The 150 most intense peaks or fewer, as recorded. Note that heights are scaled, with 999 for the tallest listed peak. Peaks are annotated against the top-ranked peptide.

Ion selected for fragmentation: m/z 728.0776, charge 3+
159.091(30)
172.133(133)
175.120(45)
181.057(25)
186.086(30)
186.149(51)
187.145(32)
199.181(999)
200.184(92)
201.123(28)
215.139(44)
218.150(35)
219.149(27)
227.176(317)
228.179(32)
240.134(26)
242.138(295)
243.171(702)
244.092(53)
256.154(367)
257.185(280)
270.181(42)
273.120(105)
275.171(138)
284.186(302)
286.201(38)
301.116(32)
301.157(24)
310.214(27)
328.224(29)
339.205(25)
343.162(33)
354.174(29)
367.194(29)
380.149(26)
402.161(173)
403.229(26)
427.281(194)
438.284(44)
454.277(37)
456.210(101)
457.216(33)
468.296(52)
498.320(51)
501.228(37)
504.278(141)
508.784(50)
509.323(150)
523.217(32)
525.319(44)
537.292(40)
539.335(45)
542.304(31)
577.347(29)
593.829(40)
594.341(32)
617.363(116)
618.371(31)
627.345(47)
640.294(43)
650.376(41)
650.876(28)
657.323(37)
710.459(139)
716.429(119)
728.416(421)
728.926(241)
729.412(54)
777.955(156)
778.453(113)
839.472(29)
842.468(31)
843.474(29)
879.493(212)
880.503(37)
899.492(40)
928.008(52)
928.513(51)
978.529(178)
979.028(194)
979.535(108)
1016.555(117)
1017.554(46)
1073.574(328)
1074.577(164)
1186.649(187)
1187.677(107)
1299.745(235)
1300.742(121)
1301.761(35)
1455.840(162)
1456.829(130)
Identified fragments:
ion	m/z
y2	218.150
y3	275.171
y4	403.229
y5	504.278
y6	617.363
y7	716.429
y8	879.493
y9	1016.555
y9++	508.784
y10	1073.574
y10++	537.292
y11	1186.649
y11++	593.829
y12	1299.745
y12++	650.376
y14	1455.840
y15++	777.955
y16++	842.468
y17++	899.492
y18++	928.008
y19++	978.529
b2	227.176
b3	328.224
y2-NH3	201.123
b3-H2O	310.214
a2	199.181
int(QG)	186.086
int(LT-CO)	187.145
int(LT)	215.139
int(NE)	244.092
int(GVL)	270.181
int(TGN)	273.120
int(GNE)	301.116
int(NEV)	343.162
int(TGNE)	402.161
int(GHYV)	457.216
a2 isotope	200.184
b2 isotope	228.179
y6 isotope	618.371
y12++ isotope	650.876
y15++ isotope	778.453
y8 isotope	880.503
y18++ isotope	928.513
y19++ isotope	979.028
y19++ 2nd isotope	979.535
y9 isotope	1017.554
y10 isotope	1074.577
y12 isotope	1300.742
Best candidate: LLTGNEVGVLLGHYVLTQGAK [firm, 99%]
Formula: C99H164N26O29
Mass error: -2.2 ppm
Backbone bonds with an ion: 17 of 20
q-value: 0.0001
Species: Myxococcus xanthus
Neutral mass: 2181.211 Da

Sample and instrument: This sample is of Myxococcus xanthus DK 1622 origin. Cells lysed in 2% SLS at 95 °C, reduced (TCEP), alkylated (iodoacetamide), acetone precipitated, trypsin digested, C18 desalted; nanoLC C18 120 min gradient on Q Exactive Plus, data-dependent MS/MS, label-free quantification (iBAQ). Sample details: strain: DK1622 derivative. Digestion: trypsin.